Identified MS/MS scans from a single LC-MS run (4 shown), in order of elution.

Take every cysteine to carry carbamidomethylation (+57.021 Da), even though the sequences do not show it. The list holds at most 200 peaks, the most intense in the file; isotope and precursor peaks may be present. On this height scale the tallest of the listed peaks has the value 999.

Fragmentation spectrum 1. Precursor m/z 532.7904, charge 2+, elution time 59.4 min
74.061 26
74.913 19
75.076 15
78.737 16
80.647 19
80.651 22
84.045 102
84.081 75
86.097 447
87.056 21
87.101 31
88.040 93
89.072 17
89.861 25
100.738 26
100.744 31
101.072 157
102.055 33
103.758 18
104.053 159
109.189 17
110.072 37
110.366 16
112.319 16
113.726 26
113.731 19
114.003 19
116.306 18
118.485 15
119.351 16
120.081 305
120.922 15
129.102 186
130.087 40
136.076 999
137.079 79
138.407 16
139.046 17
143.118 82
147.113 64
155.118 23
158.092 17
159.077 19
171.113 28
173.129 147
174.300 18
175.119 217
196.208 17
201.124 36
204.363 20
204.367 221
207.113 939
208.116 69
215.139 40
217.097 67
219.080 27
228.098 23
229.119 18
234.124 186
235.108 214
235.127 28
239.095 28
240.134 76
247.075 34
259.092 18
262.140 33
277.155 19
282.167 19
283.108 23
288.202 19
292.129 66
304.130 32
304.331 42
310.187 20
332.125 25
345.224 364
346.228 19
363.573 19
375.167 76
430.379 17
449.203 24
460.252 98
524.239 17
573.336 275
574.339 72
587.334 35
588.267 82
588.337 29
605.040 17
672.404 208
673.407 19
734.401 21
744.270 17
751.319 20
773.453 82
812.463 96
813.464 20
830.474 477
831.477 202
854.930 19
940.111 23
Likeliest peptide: AYGTVIDGLR
Certainty: 99%
Matched peaks:
Imm-T	74.061
Imm-L/I	86.097
Imm-L/I iso1	87.101
Imm-D	88.040
Imm-Y	136.076
Imm-Y iso1	137.079
internal GL-28	143.118
y1-17	158.092
internal GT	159.077
internal GL	171.113
internal TV-28	173.129
y1	175.119
internal TV	201.124
a2	207.113
a2 iso1	208.116
b2-18	217.097
internal ID	229.119
b2	235.108
y2	288.202
b3	292.129
y3	345.224
y3 iso1	346.228
b4-18	375.167
y4	460.252
y5	573.336
y5 iso1	574.339
y6	672.404
y6 iso1	673.407
y7	773.453
y8-18	812.463
y8-18 iso1	813.464
y8	830.474
y8 iso1	831.477

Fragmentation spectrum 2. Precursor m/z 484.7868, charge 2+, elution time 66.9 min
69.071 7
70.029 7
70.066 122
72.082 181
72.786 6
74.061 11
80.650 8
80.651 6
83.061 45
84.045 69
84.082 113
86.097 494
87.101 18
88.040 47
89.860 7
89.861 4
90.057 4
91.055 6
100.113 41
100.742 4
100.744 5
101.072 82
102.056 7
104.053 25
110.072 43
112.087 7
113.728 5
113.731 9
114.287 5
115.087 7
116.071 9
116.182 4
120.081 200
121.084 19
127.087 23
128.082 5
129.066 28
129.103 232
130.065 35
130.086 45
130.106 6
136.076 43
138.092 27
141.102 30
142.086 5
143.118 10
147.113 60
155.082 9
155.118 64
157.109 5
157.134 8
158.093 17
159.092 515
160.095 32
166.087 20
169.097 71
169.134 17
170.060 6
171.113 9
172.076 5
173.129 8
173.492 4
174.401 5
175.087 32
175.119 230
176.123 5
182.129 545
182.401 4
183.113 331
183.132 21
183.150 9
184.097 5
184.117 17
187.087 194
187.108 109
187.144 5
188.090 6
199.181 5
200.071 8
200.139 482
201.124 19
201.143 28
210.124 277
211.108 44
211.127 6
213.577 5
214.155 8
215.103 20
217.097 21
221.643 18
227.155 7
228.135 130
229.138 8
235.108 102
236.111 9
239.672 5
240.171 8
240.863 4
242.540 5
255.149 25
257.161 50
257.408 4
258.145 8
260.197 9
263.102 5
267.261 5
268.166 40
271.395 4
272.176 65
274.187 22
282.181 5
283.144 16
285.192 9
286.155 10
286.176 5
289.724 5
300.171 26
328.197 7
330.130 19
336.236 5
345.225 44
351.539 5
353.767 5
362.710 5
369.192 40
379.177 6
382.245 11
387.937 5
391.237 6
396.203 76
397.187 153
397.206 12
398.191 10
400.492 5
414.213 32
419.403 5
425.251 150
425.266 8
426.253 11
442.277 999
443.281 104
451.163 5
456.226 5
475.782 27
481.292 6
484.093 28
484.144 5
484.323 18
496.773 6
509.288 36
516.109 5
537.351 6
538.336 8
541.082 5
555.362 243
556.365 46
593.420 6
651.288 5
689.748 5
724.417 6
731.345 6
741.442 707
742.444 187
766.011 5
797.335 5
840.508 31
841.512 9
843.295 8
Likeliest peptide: QVWLPAVR
Certainty: 99%
Matched peaks:
Imm-P	70.066
Imm-V	72.082
Imm-Q-17	84.045
Imm-L/I	86.097
Imm-L/I iso1	87.101
a1	101.072
Imm-R-17	112.087
internal PA-28	141.102
internal AV-28	143.118
y1-18	157.109
y1-17	158.093
Imm-W	159.092
Imm-W iso1	160.095
internal PA	169.097
internal AV	171.113
y1	175.119
y1 iso1	176.123
a2	200.139
a2 iso1	201.143
b2-18	210.124
b2-17	211.108
b2-18 iso1	211.127
y4^2	221.643
b2	228.135
b2 iso1	229.138
y2-17	257.161
internal PAV	268.166
internal WL-28	272.176
y2	274.187
internal LPA	282.181
internal VW	286.155
internal WL	300.171
y3-17	328.197
y3	345.225
y6-17^2	362.710
b3-18	396.203
b3-17	397.187
b3-18 iso1	397.206
b3-17 iso1	398.191
b3	414.213
y4-17	425.251
y4-17 iso1	426.253
y4	442.277
y4 iso1	443.281
prec-18^2	475.782
b4-18	509.288
y5-17	538.336
y5	555.362
y5 iso1	556.365
y6-17	724.417
y6	741.442
y6 iso1	742.444
y7	840.508
y7 iso1	841.512

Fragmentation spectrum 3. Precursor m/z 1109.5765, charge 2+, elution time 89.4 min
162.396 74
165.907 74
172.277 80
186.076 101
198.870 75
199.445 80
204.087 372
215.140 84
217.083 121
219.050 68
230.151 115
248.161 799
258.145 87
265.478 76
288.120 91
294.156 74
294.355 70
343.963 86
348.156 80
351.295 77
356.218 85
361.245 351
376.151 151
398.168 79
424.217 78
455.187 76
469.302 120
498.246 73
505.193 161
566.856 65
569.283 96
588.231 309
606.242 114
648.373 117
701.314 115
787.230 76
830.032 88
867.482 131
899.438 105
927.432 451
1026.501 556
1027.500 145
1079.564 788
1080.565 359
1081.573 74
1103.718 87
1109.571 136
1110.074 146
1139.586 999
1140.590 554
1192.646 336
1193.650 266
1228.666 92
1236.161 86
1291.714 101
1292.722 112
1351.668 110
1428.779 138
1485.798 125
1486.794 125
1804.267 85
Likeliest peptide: GLSEAAGFGHVIPDYETLLTK
Certainty: 90%
Matched peaks:
internal TL	215.140
internal SE	217.083
a3	230.151
y2	248.161
b3	258.145
internal SEA	288.120
internal GHV	294.156
y3	361.245
internal PDY	376.151
internal PDYE	505.193
internal PDYET	606.242
y7	867.482
a10	899.438
b10	927.432
b11	1026.501
b11 iso1	1027.500
y9	1079.564
y9 iso1	1080.565
y9 iso2	1081.573
prec^2	1109.571
prec^2 iso1	1110.074
b12	1139.586
b12 iso1	1140.590
y10	1192.646
y10 iso1	1193.650
y11	1291.714
y11 iso1	1292.722
b14	1351.668
y12	1428.779
y13	1485.798
y13 iso1	1486.794

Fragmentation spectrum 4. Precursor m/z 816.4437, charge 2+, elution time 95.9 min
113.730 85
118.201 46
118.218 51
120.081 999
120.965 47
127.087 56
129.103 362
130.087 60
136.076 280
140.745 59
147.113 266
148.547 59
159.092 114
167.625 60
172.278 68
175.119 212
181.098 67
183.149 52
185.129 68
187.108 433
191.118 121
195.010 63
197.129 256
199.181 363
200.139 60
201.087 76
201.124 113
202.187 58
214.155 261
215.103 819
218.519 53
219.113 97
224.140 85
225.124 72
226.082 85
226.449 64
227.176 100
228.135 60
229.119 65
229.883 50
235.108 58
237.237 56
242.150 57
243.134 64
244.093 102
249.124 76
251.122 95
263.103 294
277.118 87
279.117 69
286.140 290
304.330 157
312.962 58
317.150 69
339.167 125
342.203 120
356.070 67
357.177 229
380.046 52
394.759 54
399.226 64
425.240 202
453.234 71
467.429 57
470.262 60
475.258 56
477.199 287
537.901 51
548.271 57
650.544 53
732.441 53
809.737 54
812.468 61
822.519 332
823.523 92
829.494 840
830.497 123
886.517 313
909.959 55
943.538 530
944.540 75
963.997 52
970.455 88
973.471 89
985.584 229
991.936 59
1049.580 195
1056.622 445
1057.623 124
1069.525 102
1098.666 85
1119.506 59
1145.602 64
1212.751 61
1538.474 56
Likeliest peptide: FDVDVINPPLAYLR
Certainty: 99%
Matched peaks:
Imm-F	120.081
Imm-Y	136.076
y1	175.119
a2	235.108
b2	263.103
b4	477.199
y6	732.441
y7-17	812.468
y7	829.494
y7 iso1	830.497
y8	943.538
y8 iso1	944.540
y9	1056.622
y9 iso1	1057.623

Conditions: Digestion of the proteins employed trypsin. Run on Q Exactive.